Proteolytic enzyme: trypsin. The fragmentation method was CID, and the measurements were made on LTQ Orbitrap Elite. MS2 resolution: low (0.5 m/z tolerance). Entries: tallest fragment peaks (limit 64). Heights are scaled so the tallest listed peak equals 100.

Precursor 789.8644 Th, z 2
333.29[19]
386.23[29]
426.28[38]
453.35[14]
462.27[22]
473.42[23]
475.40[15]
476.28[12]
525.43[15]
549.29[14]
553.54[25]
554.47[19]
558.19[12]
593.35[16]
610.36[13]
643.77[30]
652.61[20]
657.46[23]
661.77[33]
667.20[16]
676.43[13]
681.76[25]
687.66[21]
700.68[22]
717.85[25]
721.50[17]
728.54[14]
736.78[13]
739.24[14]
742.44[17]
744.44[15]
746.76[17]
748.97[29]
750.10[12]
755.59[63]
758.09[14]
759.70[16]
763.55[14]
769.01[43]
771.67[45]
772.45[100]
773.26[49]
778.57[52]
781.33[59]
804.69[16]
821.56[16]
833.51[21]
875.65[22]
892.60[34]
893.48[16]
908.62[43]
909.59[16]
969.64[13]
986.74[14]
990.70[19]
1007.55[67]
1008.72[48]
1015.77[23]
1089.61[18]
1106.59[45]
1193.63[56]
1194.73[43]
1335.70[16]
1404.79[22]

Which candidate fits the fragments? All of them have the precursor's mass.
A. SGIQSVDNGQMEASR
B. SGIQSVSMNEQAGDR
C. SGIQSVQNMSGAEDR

A, SGIQSVDNGQMEASR. For the b and y ions, the match counts are 18 for A, 10 for B and 12 for C.

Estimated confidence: 0.99
Assigned peaks: 333.29 -> y3 | 386.23 -> b4 | 462.27 -> y4 | 473.42 -> b5 | 593.35 -> y5 | 661.77 -> y12++ | 721.50 -> y6 | 746.76 -> y14++ | 778.57 -> y7 | 781.33 -> prec-H2O++ | 892.60 -> y8 | 893.48 -> y8 M+1 | 969.64 -> b10-NH3 | 986.74 -> b10 | 1007.55 -> y9 | 1008.72 -> y9 M+1 | 1089.61 -> y10-NH3 or a11 | 1106.59 -> y10 | 1193.63 -> y11 | 1194.73 -> y11 M+1 | 1404.79 -> b14